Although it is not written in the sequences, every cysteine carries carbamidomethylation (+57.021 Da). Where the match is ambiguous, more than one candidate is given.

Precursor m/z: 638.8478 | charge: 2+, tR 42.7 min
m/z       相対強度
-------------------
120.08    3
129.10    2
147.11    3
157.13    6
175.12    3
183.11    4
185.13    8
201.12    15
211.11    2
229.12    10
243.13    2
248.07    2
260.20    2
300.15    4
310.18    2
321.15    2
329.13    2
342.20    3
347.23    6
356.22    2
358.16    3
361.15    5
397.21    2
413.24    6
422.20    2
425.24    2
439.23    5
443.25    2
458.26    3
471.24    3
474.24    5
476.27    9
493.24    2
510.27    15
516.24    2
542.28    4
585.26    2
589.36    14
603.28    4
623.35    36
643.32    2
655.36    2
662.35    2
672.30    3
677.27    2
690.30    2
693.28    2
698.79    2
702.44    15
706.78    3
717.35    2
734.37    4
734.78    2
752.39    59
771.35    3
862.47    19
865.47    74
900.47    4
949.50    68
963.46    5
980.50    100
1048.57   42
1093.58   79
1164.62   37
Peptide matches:
  EVVSCLLESIK, 99%
Mods: only the fixed ones | Formula: C55H97N13O19S | Precursor mass error: +5.2 ppm | Protein match: ATP citrate synthase (PPAR00522_LOCUS18302, A0A6U0YAY1) | Measured neutral mass: 1275.681 Da
Marked peaks: y1-18 at 129.10, y1 at 147.11, a2 at 201.12, b2-18 at 211.11, b2 at 229.12, y2 at 260.20, b3-18 at 310.18, y3 at 347.23, internal-LLE at 356.22, internal-SCL at 361.15, b4-18 at 397.21, internal-LLES at 443.25, y4-18 at 458.26, internal-SCLL at 474.24, y4 at 476.27, y5 at 589.36, y6 at 702.44, y7 at 862.47, y8 at 949.50, y9 at 1048.57
Likely interfering peptide: LALDLEIATYR (2+, m/z 639.36): y1 at 175.12, b2 at 185.13, b4 at 413.24, y3 at 439.23, y4 at 510.27, y5 at 623.35, y6 at 752.39, y7 at 865.47, y8 at 980.50, y9 at 1093.58, y10 at 1164.62

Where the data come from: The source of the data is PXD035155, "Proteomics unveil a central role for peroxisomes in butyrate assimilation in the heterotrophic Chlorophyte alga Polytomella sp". The sample was obtained from Polytomella sp. SAG 198.80. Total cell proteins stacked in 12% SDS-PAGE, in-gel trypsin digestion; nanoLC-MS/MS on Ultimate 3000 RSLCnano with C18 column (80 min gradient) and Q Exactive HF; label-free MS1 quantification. The sample: strain: SAG 198.80; material: cells; medium: HBP medium with butyrate (1 gC/L); time: exponential growth phase. Protease used: trypsin. Instrument | Q Exactive HF.